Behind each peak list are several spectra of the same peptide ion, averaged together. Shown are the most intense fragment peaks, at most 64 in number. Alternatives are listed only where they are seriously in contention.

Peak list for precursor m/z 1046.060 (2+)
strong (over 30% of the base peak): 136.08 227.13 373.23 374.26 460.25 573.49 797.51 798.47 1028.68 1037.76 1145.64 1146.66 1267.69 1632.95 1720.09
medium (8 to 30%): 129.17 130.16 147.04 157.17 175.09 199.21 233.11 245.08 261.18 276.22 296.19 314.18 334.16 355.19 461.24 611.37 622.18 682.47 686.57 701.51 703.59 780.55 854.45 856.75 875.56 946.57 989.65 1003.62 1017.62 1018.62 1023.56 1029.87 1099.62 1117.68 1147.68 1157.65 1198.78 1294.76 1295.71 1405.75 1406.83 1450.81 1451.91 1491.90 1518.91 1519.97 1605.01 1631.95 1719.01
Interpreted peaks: 129.17 [a1 or y1-H2O], 136.08 [imm. Y], 147.04 [y1], 276.22 [y2], 355.19 [y3-H2O], 373.23 [y3], 460.25 [y4], 461.24 [y4 iso1], 573.49 [y5 or b10²⁺], 611.37 [b5], 682.47 [b6], 686.57 [y6], 703.59 [b12²⁺], 780.55 [b7-NH3], 797.51 [b7], 798.47 [b7 iso1], 854.45 [b8], 946.57 [y8], 1017.62 [b9], 1117.68 [a10], 1145.64 [b10], 1146.66 [b10 iso1], 1294.76 [y11], 1405.75 [b12], 1406.83 [b12 iso1], 1518.91 [b13], 1519.97 [b13 iso1], 1631.95 [b14], 1719.01 [b15], 1720.09 [b15 iso1]
Peptide matches:
  RIVLEADGYQPYLISPEK (confidence 99%)
Share of listed intensity explained: 58%
Bond coverage: 12 of 17
Order not fixed by the main ion series: R1-E5, P11-Y12

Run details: The sample is from Zea mays. The method of fragmentation was HCD. Fragment m/z values are accurate only to about 0.5.